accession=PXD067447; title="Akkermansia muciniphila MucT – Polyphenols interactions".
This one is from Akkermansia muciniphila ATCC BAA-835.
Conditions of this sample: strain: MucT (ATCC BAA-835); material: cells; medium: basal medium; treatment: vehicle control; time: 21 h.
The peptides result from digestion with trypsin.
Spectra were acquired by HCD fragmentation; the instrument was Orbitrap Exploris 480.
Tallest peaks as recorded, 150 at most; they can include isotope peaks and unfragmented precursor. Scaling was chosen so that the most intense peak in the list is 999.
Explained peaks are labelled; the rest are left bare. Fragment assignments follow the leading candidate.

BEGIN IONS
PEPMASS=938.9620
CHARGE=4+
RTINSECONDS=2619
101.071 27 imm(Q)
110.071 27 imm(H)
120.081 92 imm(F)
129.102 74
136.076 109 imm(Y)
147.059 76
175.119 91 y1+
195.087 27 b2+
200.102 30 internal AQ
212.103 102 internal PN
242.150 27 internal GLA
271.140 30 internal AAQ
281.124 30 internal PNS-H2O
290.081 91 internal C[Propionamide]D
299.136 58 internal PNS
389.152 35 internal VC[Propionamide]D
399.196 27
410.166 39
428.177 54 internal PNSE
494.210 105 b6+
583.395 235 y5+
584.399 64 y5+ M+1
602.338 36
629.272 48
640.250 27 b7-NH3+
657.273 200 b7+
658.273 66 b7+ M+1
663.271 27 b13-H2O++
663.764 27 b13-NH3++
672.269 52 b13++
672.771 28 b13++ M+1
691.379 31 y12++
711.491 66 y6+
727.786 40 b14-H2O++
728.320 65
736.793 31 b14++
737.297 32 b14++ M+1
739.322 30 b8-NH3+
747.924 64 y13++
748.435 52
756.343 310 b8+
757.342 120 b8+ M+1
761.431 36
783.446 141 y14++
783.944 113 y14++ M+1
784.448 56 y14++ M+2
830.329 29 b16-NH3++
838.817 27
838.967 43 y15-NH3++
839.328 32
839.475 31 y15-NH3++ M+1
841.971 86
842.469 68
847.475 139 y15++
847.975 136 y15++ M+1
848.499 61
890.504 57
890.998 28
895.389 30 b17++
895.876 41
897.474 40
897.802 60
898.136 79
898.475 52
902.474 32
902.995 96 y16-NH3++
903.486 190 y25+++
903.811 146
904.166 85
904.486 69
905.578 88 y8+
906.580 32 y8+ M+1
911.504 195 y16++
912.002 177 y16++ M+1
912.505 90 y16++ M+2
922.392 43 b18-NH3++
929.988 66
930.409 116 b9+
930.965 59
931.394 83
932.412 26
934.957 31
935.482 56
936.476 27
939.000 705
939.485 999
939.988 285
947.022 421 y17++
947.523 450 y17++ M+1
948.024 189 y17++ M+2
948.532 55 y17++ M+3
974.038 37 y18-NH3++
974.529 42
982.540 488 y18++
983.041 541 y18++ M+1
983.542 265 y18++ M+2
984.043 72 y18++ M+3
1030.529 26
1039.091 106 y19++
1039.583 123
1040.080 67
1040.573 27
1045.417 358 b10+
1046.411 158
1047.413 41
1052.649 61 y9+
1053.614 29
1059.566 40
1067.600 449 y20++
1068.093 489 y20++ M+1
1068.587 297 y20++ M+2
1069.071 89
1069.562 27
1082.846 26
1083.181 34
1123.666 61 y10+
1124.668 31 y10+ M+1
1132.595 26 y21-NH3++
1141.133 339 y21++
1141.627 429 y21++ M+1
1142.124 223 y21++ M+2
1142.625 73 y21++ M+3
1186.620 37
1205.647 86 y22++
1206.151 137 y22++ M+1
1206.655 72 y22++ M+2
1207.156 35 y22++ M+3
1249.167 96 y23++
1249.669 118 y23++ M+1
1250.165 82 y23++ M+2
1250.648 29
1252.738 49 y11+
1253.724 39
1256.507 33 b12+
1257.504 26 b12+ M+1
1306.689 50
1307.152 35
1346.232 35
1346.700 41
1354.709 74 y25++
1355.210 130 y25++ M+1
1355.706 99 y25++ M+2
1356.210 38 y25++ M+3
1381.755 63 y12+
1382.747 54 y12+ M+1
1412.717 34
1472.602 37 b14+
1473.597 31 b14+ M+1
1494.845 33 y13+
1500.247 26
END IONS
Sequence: GHGGNAYVC[Propionamide]DPNSEFGLAAQQALEEAFGHKPVLVR (0.75)
Measured neutral mass: 3751.819 Da